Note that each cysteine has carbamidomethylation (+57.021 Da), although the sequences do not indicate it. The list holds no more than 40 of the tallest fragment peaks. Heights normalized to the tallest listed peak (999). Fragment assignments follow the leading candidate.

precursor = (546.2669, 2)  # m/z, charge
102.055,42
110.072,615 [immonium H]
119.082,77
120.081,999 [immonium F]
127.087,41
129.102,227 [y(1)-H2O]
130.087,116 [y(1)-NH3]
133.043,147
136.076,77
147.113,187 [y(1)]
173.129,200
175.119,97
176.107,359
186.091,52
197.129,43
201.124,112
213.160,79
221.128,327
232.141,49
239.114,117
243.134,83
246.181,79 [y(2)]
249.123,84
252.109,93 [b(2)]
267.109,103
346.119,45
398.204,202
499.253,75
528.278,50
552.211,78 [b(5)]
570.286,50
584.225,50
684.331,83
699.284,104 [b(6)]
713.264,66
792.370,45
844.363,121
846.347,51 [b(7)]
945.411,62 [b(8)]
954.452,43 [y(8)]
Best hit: HNNADFFVK
ID confidence: 0.99
Modifications: none | Calculated mass: 1090.5196 Da | Matched intensity: 48% | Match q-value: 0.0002 | Termini: one end was not made by the enzyme

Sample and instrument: Sample: Saccharomyces cerevisiae. Experimental condition: material: affinity-purified protein complexes from cell lysate; medium: YPD rich medium; time: grown to OD600 1.0; extract: anti-FLAG or IgG bead affinity purification, on-bead trypsin digest. Digested with trypsin. Tandem mass spectra were obtained on Q Exactive HF by means of HCD fragmentation.